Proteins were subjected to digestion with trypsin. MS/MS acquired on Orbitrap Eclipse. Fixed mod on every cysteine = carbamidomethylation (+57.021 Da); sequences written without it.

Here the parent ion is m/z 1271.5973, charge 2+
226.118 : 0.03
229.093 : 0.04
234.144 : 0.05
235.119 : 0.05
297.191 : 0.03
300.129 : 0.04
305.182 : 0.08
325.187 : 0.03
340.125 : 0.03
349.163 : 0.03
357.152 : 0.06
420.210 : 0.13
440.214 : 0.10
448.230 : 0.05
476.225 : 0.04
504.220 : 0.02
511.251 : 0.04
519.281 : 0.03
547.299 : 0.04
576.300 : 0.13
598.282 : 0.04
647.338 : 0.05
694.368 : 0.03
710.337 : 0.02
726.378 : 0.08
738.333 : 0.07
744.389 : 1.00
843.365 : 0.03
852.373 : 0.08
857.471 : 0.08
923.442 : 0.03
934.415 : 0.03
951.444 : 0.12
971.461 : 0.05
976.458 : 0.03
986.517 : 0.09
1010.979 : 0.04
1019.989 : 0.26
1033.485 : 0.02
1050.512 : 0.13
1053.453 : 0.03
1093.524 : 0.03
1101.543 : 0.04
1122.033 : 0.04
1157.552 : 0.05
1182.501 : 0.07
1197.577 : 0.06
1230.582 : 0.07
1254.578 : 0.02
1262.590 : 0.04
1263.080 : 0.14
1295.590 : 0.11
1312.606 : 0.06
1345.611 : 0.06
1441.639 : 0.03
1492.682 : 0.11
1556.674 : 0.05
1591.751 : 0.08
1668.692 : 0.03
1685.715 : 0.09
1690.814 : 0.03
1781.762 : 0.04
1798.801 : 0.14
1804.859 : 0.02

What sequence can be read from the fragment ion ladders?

Precursor m/z 1271.5973, charge 2+, neutral mass 2541.180 Da.

y series from the C-terminal end, starting value H2O + H+ (19.018):
y2 234.144: +215.126 = possibly K + S
y3 305.182: +71.038 = A
y4 420.210: +115.028 = D
y5 519.281: +99.071 = V
y6 576.300: +57.019 = G
y7 647.338: +71.038 = A
y8 744.389: +97.051 = P
y9 857.471: +113.082 = L/I
y10 986.517: +129.046 = E
y11 1101.543: +115.026 = D
y12 1230.582: +129.039 = E
y13 1345.611: +115.029 = D
y14 1492.682: +147.071 = F
y15 1591.751: +99.069 = V
y16 1690.814: +99.063 = V
y17 1804.859: +114.045 = N
Delta mass, final y ion to intact peptide (MH+): 737.33 = an unread stretch

Starting from a proton (1.007), the b series reads from the N-terminus:
b2 229.093: +228.086 = possibly M + P, or N + N
b3 300.129: +71.036 = A
b4 357.152: +57.023 = G
b5 504.220: +147.068 = F
b7 738.333: +234.113 = possibly A + Y, or F + S, or H + P
b8 852.373: +114.040 = N
b9 951.444: +99.071 = V
b10 1050.512: +99.068 = V
b11 1197.577: +147.065 = F
b12 1312.606: +115.029 = D
b13 1441.639: +129.033 = E
b14 1556.674: +115.035 = D
b15 1685.715: +129.041 = E
b16 1798.801: +113.086 = L/I

So far the sequence reads <gap 228.086>AGF<gap 234.113>NVVFDEDELPAGVDA<gap 215.126>, with masses in place of the unread parts. I and L are not distinguished.

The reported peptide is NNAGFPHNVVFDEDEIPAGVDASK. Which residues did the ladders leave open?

NN accounts for the 228.086 gap (calc. 228.086).
PH accounts for the 234.113 gap (calc. 234.112).
SK accounts for the 215.126 gap (calc. 215.127).
The peptide's calculated mass is 2541.177 Da.

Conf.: 99%
Peaks accounted for: 226.118 -> PAG internal | 229.093 -> b2 | 234.144 -> y2 | 235.119 -> PH internal | 300.129 -> b3 | 305.182 -> y3 | 325.187 -> PAGV internal | 340.125 -> b4-NH3 | 349.163 -> PHN internal | 357.152 -> b4 | 420.210 -> y4 | 440.214 -> PAGVD internal | 448.230 -> PHNV internal | 476.225 -> a5 | 504.220 -> b5 | 511.251 -> PAGVDA internal | 519.281 -> y5 | 547.299 -> PHNVV internal | 576.300 -> y6 | 647.338 -> y7 | 694.368 -> PHNVVF internal | 710.337 -> a7 | 726.378 -> y8-H2O | 738.333 -> b7 | 744.389 -> y8 | 843.365 -> b15++ | 852.373 -> b8 | 857.471 -> y9 | 923.442 -> a9 | 934.415 -> b9-NH3 | 951.444 -> b9 | 971.461 -> y18++ | 986.517 -> y10 | 1010.979 -> y19-H2O++ | 1019.989 -> y19++ | 1033.485 -> b10-NH3 | 1050.512 -> b10 | 1093.524 -> y20++ | 1101.543 -> y11 | 1122.033 -> y21++ | 1157.552 -> y22++ | 1197.577 -> b11 | 1230.582 -> y12 | 1262.590 -> p-H2O++ | 1263.080 -> p-NH3++ | 1295.590 -> b12-NH3 | 1312.606 -> b12 | 1345.611 -> y13 | 1441.639 -> b13 | 1492.682 -> y14 | 1556.674 -> b14 | 1591.751 -> y15 | 1668.692 -> b15-NH3 | 1685.715 -> b15 | 1690.814 -> y16 | 1781.762 -> b16-NH3 | 1798.801 -> b16 | 1804.859 -> y17